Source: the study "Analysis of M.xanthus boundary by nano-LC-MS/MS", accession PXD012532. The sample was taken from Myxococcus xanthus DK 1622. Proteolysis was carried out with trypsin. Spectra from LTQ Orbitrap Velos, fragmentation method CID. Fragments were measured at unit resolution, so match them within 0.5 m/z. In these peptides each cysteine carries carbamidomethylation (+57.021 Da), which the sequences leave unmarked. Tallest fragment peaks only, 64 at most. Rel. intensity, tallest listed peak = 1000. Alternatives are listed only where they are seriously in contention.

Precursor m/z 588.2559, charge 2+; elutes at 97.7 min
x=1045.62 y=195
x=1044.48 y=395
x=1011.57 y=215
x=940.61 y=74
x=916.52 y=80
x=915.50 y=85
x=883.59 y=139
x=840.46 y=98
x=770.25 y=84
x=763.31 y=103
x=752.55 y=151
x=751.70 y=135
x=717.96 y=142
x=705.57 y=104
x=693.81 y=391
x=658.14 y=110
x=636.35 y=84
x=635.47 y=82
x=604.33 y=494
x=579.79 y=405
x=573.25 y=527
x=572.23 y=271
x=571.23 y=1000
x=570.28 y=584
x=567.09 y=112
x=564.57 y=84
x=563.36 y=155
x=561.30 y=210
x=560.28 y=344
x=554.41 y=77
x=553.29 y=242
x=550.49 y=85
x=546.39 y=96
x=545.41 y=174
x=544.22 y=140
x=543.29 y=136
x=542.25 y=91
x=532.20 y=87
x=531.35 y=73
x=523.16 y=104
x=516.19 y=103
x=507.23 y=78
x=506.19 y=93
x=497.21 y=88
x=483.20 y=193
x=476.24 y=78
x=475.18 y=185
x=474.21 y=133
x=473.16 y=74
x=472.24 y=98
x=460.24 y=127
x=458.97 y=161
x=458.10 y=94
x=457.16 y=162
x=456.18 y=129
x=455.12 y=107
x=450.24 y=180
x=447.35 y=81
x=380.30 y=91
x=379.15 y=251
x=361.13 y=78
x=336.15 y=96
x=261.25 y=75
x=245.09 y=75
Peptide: FGMFGPDYEL (moderate, 70%)
Observed mass: 1174.497 Da
Explained peaks:
x=1045.62 y=195 "b9 M+1"
x=1044.48 y=395 "b9"
x=1011.57 y=215 "?"
x=940.61 y=74 "?"
x=916.52 y=80 "?"
x=915.50 y=85 "b8"
x=883.59 y=139 "?"
x=840.46 y=98 "y7"
x=770.25 y=84 "?"
x=763.31 y=103 "?"
x=752.55 y=151 "b7"
x=751.70 y=135 "?"
x=717.96 y=142 "?"
x=705.57 y=104 "?"
x=693.81 y=391 "?"
x=658.14 y=110 "?"
x=636.35 y=84 "y5"
x=635.47 y=82 "?"
x=604.33 y=494 "?"
x=579.79 y=405 "?"
x=573.25 y=527 "?"
x=572.23 y=271 "?"
x=571.23 y=1000 "?"
x=570.28 y=584 "?"
x=567.09 y=112 "?"
x=564.57 y=84 "?"
x=563.36 y=155 "?"
x=561.30 y=210 "?"
x=560.28 y=344 "?"
x=554.41 y=77 "?"
x=553.29 y=242 "?"
x=550.49 y=85 "?"
x=546.39 y=96 "?"
x=545.41 y=174 "?"
x=544.22 y=140 "?"
x=543.29 y=136 "?"
x=542.25 y=91 "?"
x=532.20 y=87 "?"
x=531.35 y=73 "?"
x=523.16 y=104 "?"
x=516.19 y=103 "?"
x=507.23 y=78 "?"
x=506.19 y=93 "?"
x=497.21 y=88 "?"
x=483.20 y=193 "b4"
x=476.24 y=78 "?"
x=475.18 y=185 "?"
x=474.21 y=133 "?"
x=473.16 y=74 "?"
x=472.24 y=98 "?"
x=460.24 y=127 "?"
x=458.97 y=161 "?"
x=458.10 y=94 "?"
x=457.16 y=162 "?"
x=456.18 y=129 "?"
x=455.12 y=107 "?"
x=450.24 y=180 "?"
x=447.35 y=81 "?"
x=380.30 y=91 "?"
x=379.15 y=251 "?"
x=361.13 y=78 "?"
x=336.15 y=96 "b3"
x=261.25 y=75 "y2"
x=245.09 y=75 "?"